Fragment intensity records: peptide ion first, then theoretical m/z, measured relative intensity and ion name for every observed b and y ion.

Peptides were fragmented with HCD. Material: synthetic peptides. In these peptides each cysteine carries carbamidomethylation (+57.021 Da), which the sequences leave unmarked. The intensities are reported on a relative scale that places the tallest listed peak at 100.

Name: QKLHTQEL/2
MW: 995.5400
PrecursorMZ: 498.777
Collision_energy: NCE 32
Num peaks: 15
132.102 100 y1
257.161 4 b2
261.145 15 y2
304.679 18 b5 2+
368.709 10 b6 2+
370.245 15 b3
389.203 8 y3
433.230 34 b7 2+
507.304 15 b4
608.352 20 b5
627.310 25 y5
736.410 8 b6
740.394 28 y6
865.453 13 b7
868.489 15 y7

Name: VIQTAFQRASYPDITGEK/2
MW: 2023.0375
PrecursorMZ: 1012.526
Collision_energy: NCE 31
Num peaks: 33
147.113 36 y1
213.160 17 b2
276.155 10 y2
333.177 66 y3
341.218 17 b3
434.225 75 y4
442.266 11 b4
513.303 5 b5
547.309 60 y5
660.372 6 b6
662.336 9 y6
759.388 94 y7
842.420 12 y15 2+
906.450 41 y16 2+
922.452 20 y8
944.531 15 b8
962.992 15 y17 2+
1009.484 9 y9
1015.568 10 b9
1080.521 13 y10
1102.600 22 b10
1236.622 14 y11
1265.664 89 b11
1364.680 10 y12
1477.743 100 b13
1511.749 14 y13
1582.786 14 y14
1590.828 26 b14
1683.834 19 y15
1691.875 17 b15
1748.897 11 b16
1811.892 4 y16
1877.939 8 b17

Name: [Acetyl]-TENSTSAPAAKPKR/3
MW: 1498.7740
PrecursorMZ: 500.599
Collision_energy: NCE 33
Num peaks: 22
175.119 15 y1
200.637 2 y3 2+
273.108 2 b2
300.203 2 y5 2+
335.722 5 y6 2+
384.248 100 y7 2+
387.151 5 b3
400.267 31 y3
419.767 27 y8 2+
463.283 43 y9 2+
474.183 4 b4
513.806 31 y10 2+
528.362 12 y4
557.322 27 y11 2+
599.399 14 y5
614.344 18 y12 2+
670.436 10 y6
678.865 7 y13 2+
767.489 75 y7
838.526 10 y8
925.558 12 y9
1026.605 2 y10

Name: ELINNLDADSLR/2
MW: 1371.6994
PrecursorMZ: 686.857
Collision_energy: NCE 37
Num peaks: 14
175.119 41 y1
243.134 81 b2
288.203 9 y2
356.218 4 b3
375.235 98 y3
470.261 3 b4
490.262 20 y4
561.299 100 y5
584.304 1 b5
676.326 85 y6
789.410 38 y7
903.453 38 y8
1017.496 69 y9
1130.580 21 y10

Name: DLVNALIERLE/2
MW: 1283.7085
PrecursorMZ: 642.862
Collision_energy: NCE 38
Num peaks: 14
148.060 5 y1
229.118 100 b2
261.145 7 y2
328.187 16 b3
417.246 28 y3
442.230 5 b4
513.267 14 b5
546.288 43 y4
659.372 76 y5
772.456 66 y6
843.493 47 y7
957.536 97 y8
1024.579 2 b9
1056.605 21 y9

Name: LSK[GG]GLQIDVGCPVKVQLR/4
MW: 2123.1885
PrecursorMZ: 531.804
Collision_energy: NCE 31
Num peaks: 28
175.119 3 y1
201.123 6 b2
288.203 1 y2
307.187 5 b5 2+
371.216 7 b6 2+
416.262 4 y3
420.277 20 y7 2+
443.261 3 b3
485.272 2 b8 2+
500.283 14 b4
515.330 7 y4
528.803 42 y9 2+
542.312 2 y14 3+
578.337 49 y10 2+
613.367 12 b5
635.850 100 y11 2+
642.031 5 y16 3+
643.425 8 y5
671.042 8 y17 3+
692.392 53 y12 2+
741.425 21 b6
756.422 5 y13 2+
812.964 1 y14 2+
839.546 30 y7
854.509 1 b7
969.536 2 b8
999.577 1 y8
1056.598 5 y9

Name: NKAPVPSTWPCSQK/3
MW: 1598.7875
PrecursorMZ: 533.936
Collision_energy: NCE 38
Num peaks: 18
147.113 10 y1
243.145 12 b2
275.171 4 y2
304.182 1 b6 2+
310.147 15 y5 2+
314.182 22 b3
362.203 20 y3
411.235 12 b4
510.303 35 b5
522.234 18 y4
607.356 1 b6
619.287 100 y5
694.388 2 b7
795.436 6 b8
805.366 10 y6
906.414 3 y7
993.446 4 y8
1090.499 2 y9